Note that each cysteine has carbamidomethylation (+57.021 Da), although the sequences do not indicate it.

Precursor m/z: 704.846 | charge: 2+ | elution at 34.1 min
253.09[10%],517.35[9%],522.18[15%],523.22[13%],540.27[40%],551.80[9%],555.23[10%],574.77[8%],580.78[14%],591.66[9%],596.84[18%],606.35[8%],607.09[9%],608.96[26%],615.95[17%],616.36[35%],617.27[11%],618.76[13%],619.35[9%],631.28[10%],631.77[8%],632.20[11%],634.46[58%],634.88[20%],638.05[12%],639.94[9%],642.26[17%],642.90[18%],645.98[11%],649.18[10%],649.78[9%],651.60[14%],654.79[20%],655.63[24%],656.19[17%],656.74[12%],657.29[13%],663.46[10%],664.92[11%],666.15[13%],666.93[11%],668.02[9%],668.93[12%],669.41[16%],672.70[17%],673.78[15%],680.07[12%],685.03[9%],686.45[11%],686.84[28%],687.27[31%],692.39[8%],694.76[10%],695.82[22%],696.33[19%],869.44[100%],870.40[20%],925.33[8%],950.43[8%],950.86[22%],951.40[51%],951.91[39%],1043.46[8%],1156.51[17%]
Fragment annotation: y7 869.44; y8-NH3 951.40; b5 540.27; precursor-H2O^2+ 695.82; y7 iso1 870.40; b10 1156.51; b5-H2O 522.18; y2 253.09; b6-H2O 619.35; b9 1043.46; y8-H2O 950.43
Peptide call: TPQNVPYQDLPH
Match confidence: 55%
Precursor neutral mass: 1407.677 Da

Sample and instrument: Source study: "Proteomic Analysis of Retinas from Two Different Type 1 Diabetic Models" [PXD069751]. The analysed material came from Mus musculus. The sample: material: retina. Proteins were proteolysed with trypsin. Instrument and fragmentation method: Orbitrap Eclipse, CID. Expect fragment mass errors of up to 0.5 m/z.